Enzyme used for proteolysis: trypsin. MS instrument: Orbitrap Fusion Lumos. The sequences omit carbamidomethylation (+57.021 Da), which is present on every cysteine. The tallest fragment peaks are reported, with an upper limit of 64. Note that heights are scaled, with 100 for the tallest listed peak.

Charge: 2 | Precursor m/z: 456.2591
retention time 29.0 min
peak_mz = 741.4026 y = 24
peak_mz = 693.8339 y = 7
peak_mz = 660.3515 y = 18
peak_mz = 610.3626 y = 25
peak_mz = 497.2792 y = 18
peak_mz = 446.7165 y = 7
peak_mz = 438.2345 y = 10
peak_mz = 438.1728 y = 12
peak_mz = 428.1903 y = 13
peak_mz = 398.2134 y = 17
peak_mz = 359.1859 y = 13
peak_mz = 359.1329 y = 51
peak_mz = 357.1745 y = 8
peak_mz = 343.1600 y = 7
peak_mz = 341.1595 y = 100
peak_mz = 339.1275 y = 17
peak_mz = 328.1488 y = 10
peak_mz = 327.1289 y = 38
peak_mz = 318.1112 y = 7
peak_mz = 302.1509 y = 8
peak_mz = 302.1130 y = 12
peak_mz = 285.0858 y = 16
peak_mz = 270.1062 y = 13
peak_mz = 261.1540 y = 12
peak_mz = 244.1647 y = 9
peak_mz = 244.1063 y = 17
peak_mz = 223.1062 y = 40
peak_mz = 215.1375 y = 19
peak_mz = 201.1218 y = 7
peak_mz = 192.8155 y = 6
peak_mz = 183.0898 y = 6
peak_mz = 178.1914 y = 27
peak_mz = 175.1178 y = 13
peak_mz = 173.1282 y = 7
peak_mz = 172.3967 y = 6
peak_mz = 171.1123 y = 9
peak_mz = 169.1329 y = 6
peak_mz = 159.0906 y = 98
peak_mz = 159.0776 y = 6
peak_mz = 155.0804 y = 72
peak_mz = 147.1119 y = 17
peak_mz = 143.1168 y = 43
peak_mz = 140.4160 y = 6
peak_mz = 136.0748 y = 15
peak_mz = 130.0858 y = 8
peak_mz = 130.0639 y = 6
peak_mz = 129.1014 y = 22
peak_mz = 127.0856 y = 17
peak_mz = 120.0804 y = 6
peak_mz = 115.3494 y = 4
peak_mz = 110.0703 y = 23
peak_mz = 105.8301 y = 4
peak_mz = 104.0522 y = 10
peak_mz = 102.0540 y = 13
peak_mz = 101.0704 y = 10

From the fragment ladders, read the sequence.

The precursor ion (m/z 456.2591, charge 2+) has a neutral mass of 910.504 Da.

The y-ion series, read from the C-terminus, with a start of 19.018 (water plus a proton):
y1 147.1119: +128.0941 = K
y2 261.1540: +114.0421 = N
y3 398.2134: +137.0594 = H
y4 497.2792: +99.0658 = V
y5 610.3626: +113.0834 = L/I
y6 741.4026: +131.0400 = M
Remainder from the last y ion to MH+: 170.11 = maybe A + V, or G + L/I; order not shown

Reading from the N-terminal end, the b series starts at a proton (1.007):
b2 171.1123: +170.1050 = maybe A + V, or G + L/I; order not shown
b3 302.1509: +131.0386 = M

These steps get as far as [gap 170.1050]MLVHNK, leaving the gaps open. Read L as L or I.

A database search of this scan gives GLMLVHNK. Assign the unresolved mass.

170.1050: GL, 170.106 by calculation
The peptide's calculated mass is 910.506 Da.

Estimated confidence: 99%
Fragment annotation: {"M immonium": 104.0522, "H immonium": 110.0703, "y1-H2O": 129.1014, "y1-NH3": 130.0858, "a2": 143.1168, "y1": 147.1119, "b2": 171.1123, "y2": 261.1540, "b3": 302.1509, "y3": 398.2134, "y4": 497.2792, "y5": 610.3626, "y6": 741.4026}